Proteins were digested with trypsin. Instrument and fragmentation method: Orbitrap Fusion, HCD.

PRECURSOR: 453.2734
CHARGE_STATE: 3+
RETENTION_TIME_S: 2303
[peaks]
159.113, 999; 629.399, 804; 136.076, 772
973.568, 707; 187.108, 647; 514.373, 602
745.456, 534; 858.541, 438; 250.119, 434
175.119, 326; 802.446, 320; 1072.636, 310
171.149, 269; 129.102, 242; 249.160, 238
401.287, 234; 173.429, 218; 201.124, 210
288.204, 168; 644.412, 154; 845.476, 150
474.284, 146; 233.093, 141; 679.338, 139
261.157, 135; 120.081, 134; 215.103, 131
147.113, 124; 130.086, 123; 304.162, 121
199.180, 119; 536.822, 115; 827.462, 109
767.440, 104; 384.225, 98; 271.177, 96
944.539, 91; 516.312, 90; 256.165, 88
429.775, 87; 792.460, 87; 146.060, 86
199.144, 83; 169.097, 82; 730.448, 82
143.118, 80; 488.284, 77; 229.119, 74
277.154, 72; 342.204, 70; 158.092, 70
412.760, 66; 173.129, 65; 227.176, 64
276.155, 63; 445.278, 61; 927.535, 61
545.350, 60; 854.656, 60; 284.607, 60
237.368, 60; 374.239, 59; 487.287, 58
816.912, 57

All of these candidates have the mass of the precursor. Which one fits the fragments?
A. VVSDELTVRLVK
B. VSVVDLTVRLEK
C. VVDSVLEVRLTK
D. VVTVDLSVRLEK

VSVVDLTVRLEK (B). Matches (b and y ions) = 4 for A, 11 for B, 5 for C and 5 for D.

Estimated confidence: 99%
Peaks accounted for: a2+ = 159.11 | y8+ = 973.57 | b2+ = 187.11 | y6+ = 745.46 | y7+ = 858.54 | y9+ = 1072.64 | y1-H2O+ = 129.10 | y5+ = 644.41 | y1+ = 147.11 | y1-NH3+ = 130.09 | y9++ = 536.82 | y7++ = 429.78 | b2-H2O+ = 169.10 | y2+ = 276.16 | y8++ = 487.29